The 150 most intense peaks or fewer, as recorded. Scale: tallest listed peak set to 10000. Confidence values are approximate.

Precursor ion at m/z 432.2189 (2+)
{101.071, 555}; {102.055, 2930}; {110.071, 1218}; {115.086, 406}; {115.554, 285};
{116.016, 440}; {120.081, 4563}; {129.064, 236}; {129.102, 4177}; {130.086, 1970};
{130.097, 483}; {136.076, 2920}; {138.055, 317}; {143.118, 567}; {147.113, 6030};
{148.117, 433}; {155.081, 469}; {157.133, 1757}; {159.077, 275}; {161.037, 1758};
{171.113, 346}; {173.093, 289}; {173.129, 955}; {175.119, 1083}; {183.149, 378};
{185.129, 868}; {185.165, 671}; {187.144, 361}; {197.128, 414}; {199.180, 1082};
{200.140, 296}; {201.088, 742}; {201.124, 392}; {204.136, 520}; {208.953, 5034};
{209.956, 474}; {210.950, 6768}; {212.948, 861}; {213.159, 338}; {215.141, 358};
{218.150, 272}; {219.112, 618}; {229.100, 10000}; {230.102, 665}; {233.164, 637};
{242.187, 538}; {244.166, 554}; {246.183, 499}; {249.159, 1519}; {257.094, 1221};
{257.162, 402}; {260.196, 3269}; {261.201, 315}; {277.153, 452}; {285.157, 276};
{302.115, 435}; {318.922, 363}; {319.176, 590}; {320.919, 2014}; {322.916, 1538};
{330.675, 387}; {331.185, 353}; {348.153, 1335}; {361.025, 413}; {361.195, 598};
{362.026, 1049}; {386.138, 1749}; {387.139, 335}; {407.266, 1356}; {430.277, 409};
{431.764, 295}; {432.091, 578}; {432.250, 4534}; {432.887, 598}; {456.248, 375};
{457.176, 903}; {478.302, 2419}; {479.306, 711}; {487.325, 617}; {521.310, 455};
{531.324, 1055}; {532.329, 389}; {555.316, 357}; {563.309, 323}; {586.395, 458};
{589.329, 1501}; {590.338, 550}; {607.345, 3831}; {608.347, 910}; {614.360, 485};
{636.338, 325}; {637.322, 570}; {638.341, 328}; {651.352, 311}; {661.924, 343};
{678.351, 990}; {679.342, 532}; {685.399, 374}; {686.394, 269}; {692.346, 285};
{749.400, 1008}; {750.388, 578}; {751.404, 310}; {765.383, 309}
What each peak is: {"102.055": "imm(E)", "116.016": "a1", "120.081": "imm(F)", "129.102": "y1-H2O", "130.086": "y1-NH3", "147.113": "y1", "148.117": "y1 iso1", "229.100": "a2", "230.102": "a2 iso1", "242.187": "y2-H2O", "257.094": "b2", "260.196": "y2", "261.201": "y2 iso1", "348.153": "int. EAF", "386.138": "b3", "387.139": "b3 iso1", "407.266": "y3", "457.176": "b4", "478.302": "y4", "479.306": "y4 iso1", "589.329": "y5-H2O", "590.338": "y5-H2O iso1", "607.345": "y5", "608.347": "y5 iso1"}
Best hit: C(pyrocam)IEAFIK
Probability correct: 0.70
Measured neutral mass: 862.423 Da

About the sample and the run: The proteins underwent trypsin digestion. The peptide ions were fragmented by HCD; the mass spectrometer was Orbitrap Exploris 480.